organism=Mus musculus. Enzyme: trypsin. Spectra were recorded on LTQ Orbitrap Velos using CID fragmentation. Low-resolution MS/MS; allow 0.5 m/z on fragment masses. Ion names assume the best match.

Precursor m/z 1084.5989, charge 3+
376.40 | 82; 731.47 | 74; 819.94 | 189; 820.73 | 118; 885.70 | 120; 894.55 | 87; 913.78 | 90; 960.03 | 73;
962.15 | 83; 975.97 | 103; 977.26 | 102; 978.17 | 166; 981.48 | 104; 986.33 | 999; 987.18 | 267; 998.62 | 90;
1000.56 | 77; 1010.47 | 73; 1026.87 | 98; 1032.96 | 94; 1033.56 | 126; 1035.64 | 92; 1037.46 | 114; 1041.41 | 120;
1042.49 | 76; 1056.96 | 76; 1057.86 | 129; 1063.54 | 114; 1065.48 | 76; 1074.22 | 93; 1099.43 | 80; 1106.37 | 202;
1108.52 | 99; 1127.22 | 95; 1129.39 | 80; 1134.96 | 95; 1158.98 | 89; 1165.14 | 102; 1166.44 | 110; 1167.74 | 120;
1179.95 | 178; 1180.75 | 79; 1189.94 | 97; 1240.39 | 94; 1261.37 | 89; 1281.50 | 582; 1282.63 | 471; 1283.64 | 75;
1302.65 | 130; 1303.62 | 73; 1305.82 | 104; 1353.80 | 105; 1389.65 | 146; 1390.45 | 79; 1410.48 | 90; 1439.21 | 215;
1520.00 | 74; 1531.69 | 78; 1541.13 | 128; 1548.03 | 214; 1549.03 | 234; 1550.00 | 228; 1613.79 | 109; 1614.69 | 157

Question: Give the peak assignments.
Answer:
376.40,y_1 +K[+229.1629]
731.47,y_4 +QQV
894.55,y_5 +Y
1041.41,y_6 +F
1302.65,y_8 +NF
1613.79,y_11 +PTL
986.33,y_12^2 +K[+229.1629]
1108.52,y_14^2 +ED
1158.98,y_15^2 +T
1037.46,b_7
1166.44,b_8 +E
1281.50,b_9 +D
819.94,b_10^2 +K[+229.1629]
975.97,b_13^2 +PTL
1032.96,b_14^2 +N
1106.37,b_15^2 +F
1179.95,b_16^2 +F
1261.37,b_17^2 +Y
1389.65,b_19^2 +QQ
1439.21,b_20^2 +V
1042.49,y_6 iso1
1282.63,b_9 iso1
1303.62,y_8 iso1

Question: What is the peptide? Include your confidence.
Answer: [+229.1629]-GFLNQFTEDK[+229.1629]PTLNFFYQQVK[+229.1629]
Estimated confidence: very strong, 99%

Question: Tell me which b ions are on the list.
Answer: b7, b8, b9, b10, b13, b14, b15, b16, b17, b19 and b20.

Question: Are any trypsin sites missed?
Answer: The peptide contains none.